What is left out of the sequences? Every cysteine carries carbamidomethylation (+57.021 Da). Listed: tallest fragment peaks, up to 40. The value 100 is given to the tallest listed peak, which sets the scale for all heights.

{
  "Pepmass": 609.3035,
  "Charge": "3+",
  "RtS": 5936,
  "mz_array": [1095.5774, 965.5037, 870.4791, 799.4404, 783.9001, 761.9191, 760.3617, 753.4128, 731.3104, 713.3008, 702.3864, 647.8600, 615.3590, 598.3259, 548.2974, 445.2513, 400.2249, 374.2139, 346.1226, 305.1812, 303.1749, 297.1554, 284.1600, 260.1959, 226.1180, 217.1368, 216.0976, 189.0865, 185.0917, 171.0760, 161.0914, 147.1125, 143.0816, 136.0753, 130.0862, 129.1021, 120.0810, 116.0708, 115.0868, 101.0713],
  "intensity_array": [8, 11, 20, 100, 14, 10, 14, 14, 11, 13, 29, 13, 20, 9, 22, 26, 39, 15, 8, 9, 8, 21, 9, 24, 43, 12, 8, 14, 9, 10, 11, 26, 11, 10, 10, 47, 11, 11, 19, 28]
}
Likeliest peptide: GSQTEDLPQAPSGLAAAGR [fairly confident, 90%]
Modified residues: none
Error: -4.3 ppm
Backbone bonds with an ion: 8 of 18
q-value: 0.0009
Protein's organism: Homo sapiens
Precursor neutral mass: 1824.889 Da
Peptide ends: one end was not made by the enzyme
Stretches of unproven order: G1-L7, P8-Q9, G13-L14, A17-R19
Peak annotations:
y(9)	799.4404
int. PQ	226.1180
y(9) 2+	400.2249
y(8)	702.3864
imm Q	101.0713
y(5)	445.2513
y(12) 2+	548.2974
int. PQA	297.1554
y(7)	615.3590
y(10)	870.4791
int. AA-CO	115.0868
y(4)	374.2139
b(7)-H2O	713.3008
int. AA	143.0816
b(7)	731.3104
y(7)-NH3	598.3259
int. PS	185.0917
y(12)	1095.5774
int. SQ	216.0976
int. TED	346.1226
y(3)	303.1749

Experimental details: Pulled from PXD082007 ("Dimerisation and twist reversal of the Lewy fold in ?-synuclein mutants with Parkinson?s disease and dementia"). The sample material stems from Homo sapiens. Recorded for this sample: material: brain; extract: sarkosyl-insoluble fraction; method: label-free LC-MS/MS, Q Exactive Plus. The proteins had been digested by trypsin. These are HCD spectra.